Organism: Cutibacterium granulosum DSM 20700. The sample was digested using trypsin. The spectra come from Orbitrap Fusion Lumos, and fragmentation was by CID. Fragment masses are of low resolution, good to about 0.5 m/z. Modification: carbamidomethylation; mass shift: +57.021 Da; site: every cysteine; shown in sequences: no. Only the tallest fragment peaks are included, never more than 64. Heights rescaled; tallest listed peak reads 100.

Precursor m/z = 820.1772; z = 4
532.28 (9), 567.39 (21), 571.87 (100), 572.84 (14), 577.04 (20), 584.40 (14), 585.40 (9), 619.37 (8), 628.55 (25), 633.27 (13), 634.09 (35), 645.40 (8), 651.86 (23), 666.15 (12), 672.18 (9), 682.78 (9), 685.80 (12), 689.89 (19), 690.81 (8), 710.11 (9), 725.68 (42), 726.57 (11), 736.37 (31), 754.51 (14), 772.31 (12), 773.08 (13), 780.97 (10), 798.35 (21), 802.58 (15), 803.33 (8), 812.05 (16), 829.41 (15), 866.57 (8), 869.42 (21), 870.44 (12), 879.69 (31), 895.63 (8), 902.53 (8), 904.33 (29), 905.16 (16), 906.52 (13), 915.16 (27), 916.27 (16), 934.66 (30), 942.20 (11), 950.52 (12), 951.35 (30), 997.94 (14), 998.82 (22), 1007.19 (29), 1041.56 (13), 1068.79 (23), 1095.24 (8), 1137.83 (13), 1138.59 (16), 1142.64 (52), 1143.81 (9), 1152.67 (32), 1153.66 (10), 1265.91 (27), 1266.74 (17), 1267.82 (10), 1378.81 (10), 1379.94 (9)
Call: VLVTGNPANTNALIAATNATDIPN[Deamidated]DHFAALTR
Estimated confidence: possible, 55%
Next best: nothing close
Marked peaks: 567.39 = b6-NH3; 571.87 = y10 2+; 584.40 = b6; 619.37 = y11-H2O 2+; 634.09 = y18 3+; 725.68 = b15 2+; 736.37 = y13 2+; 803.33 = b17-NH3 2+; 866.57 = b9; 879.69 = y16 2+; 904.33 = b19 2+; 915.16 = y17 2+; 950.52 = y18 2+ or b10-NH3; 1007.19 = y19 2+; 1068.79 = b22 2+; 1142.64 = y10; 1143.81 = y10 isotope; 1152.67 = b12; 1153.66 = b12 isotope; 1265.91 = b13; 1266.74 = b13 isotope; 1378.81 = b14; 1379.94 = b14 isotope